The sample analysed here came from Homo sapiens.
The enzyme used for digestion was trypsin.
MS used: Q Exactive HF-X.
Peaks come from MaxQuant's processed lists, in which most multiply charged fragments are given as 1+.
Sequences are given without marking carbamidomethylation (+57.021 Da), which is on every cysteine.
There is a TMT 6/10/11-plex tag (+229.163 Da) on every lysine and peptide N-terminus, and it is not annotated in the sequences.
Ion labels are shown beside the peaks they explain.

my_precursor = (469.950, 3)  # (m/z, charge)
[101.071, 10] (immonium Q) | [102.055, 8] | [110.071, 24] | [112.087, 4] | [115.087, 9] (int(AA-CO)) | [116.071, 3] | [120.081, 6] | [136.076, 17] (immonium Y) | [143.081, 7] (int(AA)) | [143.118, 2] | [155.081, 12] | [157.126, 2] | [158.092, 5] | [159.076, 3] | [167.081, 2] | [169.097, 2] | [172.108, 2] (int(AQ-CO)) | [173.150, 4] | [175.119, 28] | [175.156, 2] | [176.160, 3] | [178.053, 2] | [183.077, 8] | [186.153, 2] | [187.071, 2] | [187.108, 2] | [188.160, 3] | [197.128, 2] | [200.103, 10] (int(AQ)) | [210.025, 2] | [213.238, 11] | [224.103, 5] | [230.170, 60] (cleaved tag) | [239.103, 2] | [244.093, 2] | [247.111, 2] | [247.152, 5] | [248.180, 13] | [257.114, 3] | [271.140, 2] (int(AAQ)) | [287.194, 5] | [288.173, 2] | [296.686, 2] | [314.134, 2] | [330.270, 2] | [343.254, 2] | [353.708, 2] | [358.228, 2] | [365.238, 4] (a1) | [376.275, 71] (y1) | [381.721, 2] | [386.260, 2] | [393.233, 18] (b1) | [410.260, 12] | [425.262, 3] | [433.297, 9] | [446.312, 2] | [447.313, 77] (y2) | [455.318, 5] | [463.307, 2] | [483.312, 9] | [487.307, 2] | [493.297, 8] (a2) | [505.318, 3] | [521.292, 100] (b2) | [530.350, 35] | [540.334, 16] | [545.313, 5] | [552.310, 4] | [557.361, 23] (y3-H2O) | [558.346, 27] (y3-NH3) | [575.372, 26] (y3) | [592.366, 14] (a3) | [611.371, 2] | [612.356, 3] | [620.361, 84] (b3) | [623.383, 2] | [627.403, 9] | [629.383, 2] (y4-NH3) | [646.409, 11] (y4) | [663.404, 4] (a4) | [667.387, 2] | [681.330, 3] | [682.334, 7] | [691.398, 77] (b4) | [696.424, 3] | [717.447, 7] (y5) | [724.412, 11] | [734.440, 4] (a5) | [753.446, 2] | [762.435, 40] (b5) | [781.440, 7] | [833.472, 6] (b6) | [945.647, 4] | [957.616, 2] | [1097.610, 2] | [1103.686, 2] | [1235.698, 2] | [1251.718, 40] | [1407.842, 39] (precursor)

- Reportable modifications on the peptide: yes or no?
  No, none to report.

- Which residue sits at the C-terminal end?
  Lysine (K)

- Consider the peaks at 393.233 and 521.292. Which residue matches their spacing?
  Observed difference: 128.059. Matching residue: glutamine (Q). Residue mass: 128.059.

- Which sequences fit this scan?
  YQVAAAQAK 99%

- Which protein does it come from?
  Coiled-coil and C2 domain-containing protein 1A (CC2D1A, Q6P1N0), residues 359 to 367.

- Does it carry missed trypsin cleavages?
  Zero.

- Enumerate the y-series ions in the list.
  y1, y2, y3, y4 and y5.

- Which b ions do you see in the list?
  b1, b2, b3, b4, b5 and b6.